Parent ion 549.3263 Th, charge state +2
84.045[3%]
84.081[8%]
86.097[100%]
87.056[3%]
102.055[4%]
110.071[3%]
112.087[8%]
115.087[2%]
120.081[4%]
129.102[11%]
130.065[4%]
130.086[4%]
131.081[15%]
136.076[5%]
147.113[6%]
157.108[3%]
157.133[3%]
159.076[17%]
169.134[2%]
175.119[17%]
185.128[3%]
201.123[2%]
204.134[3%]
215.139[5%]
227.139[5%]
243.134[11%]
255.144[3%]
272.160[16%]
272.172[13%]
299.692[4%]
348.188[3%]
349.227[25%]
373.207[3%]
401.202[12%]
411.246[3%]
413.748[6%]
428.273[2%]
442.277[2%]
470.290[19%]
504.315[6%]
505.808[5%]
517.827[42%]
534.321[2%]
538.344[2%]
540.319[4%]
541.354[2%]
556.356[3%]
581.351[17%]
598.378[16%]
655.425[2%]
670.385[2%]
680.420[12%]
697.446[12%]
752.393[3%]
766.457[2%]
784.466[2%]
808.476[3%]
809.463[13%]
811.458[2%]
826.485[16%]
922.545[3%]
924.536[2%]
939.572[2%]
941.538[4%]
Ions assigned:
| m/z | ion |
|---|---|
| 175.12 | y1 +R |
| 272.17 | y2 +P |
| 428.27 | y3 +R |
| 541.35 | y4 +I |
| 598.38 | y5 +G |
| 299.69 | y5²⁺ |
| 697.45 | y6 +V |
| 349.23 | y6²⁺ |
| 939.57 | y8 +IE |
| 470.29 | y8²⁺ |
| 505.81 | y9²⁺ +A |
| 159.08 | b2 +SA |
| 272.16 | b3 +I |
| 401.20 | b4 +E |
| 826.49 | b8 |
| 157.11 | y1-H2O |
| 255.14 | y2-NH3 |
| 411.25 | y3-NH3 |
| 581.35 | y5-NH3 |
| 680.42 | y6-NH3 |
| 922.55 | y8-NH3 |
| 131.08 | a2 |
| 373.21 | a4 |
| 540.32 | precursor-H2O²⁺ |
| 157.13 | int. AI-CO |
| 185.13 | int. AI |
| 215.14 | int. IE-CO |
| 243.13 | int. IE |
| 84.05 | immonium E-H2O |
| 86.10 | immonium L/I |
| 102.06 | immonium E |
| 112.09 | immonium R-NH3 |
Candidates:
1. SAIEVGIRPR (prob. 0.99)
Modifications: none | Calculated mass: 1096.6353 Da | Precursor error: +2.5 ppm | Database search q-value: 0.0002 | Protein match: Pyruvate carboxyltransferase (Cthe_3157, A3DK73) | Location: 178-187 | Measured neutral mass: 1096.638 Da

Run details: The sample: organism: SEM1b microbial consortium (Ruminiclostridium thermocellum, Coprothermobacter proteolyticus, Methanothermobacter thermautotrophicus and others); material: cells from culture; medium: spruce cellulose medium; time: 23 h. Digest: trypsin. The fragmentation method was HCD, and the measurements were made on Q Exactive.